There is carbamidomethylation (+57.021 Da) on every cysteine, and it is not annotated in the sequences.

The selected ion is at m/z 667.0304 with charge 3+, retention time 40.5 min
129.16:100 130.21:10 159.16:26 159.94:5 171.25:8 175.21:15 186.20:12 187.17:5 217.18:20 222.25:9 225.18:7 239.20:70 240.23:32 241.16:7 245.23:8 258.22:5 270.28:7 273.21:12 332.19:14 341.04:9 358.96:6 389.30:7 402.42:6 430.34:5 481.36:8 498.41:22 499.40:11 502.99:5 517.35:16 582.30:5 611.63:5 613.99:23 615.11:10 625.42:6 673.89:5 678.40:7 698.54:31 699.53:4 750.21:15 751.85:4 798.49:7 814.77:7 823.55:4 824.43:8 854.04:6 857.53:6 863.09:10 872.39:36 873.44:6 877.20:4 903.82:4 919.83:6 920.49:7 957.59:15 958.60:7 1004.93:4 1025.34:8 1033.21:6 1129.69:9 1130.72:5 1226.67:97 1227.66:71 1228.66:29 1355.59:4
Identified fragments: [(175.21, "y(1)"), (498.41, "y(4)"), (611.63, "y(5)"), (698.54, "y(6)"), (957.59, "y(8)"), (1129.69, "y(10)"), (1226.67, "y(11)"), (613.99, "y(11)++"), (750.21, "y(14)++"), (823.55, "y(15)++"), (872.39, "y(16)++"), (129.16, "b(2)++"), (270.28, "y(2)-H2O"), (481.36, "y(4)-NH3"), (863.09, "y(16)-H2O++"), (239.20, "b(2)-H2O"), (699.53, "y(6) isotope"), (958.60, "y(8) isotope"), (1130.72, "y(10) isotope"), (1227.66, "y(11) isotope")]
Possible peptides: {"QKPFSGKPGDCVSLPLLR": 0.99}
PTMs: only the fixed ones; Calculated monoisotopic mass: 1998.0721 Da; Precursor error: -1.3 ppm; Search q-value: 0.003; Residues the ladder does not order: Q1-K2, S5-K7, G9-D10, C11-V12, P15-L17

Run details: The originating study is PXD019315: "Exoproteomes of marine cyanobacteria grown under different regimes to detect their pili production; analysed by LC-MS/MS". Sample organism: Synechococcus sp. The sample: strain: WH7803; genotype: wild type; medium: ASW medium. Protease for the digest: trypsin. Fragmentation by HCD; spectra measured on Orbitrap Fusion. Fragment m/z values are accurate only to about 0.5.